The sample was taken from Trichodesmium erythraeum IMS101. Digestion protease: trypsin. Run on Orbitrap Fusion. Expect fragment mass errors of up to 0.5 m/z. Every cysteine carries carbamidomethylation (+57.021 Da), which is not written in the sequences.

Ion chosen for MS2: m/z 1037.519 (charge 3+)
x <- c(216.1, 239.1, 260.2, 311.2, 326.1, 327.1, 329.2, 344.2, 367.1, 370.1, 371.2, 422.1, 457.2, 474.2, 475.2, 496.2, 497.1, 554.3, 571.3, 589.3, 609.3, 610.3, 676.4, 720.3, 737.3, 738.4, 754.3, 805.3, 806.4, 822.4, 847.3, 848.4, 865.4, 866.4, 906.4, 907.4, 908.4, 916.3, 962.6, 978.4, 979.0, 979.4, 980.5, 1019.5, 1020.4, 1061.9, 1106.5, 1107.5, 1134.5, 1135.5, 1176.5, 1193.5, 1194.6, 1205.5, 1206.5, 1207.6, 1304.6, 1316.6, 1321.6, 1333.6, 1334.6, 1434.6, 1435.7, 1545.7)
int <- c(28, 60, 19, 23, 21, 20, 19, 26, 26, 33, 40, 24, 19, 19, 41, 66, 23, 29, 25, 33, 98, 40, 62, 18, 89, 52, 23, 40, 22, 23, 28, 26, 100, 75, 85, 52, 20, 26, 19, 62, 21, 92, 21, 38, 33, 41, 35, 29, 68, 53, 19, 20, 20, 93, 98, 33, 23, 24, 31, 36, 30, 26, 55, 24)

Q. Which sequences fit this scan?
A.
1. THQELQQIQSQLNQTQADLTESNSQLK, probability 99%

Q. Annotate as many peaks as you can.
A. {"260.2": "y2", "475.2": "y4", "589.3": "y5", "676.4": "y6", "805.3": "y7", "906.4": "y8", "1019.5": "y9", "1134.5": "y10", "1205.5": "y11", "1333.6": "y12", "239.1": "b2", "367.1": "b3", "496.2": "b4", "609.3": "b5", "737.3": "b6", "865.4": "b7", "978.4": "b8", "1106.5": "b9", "554.3": "b9²⁺", "1193.5": "b10", "1321.6": "b11", "370.1": "y3-H2O", "457.2": "y4-H2O", "571.3": "y5-H2O", "1316.6": "y12-NH3", "1545.7": "y14-NH3", "720.3": "b6-NH3", "847.3": "b7-H2O", "1176.5": "b10-NH3", "1304.6": "b11-NH3", "1434.6": "y13 or b12", "497.1": "b4+i", "610.3": "b5+i", "738.4": "b6+i", "806.4": "y7+i", "907.4": "y8+i", "1107.5": "b9+i", "1135.5": "y10+i", "1334.6": "y12+i"}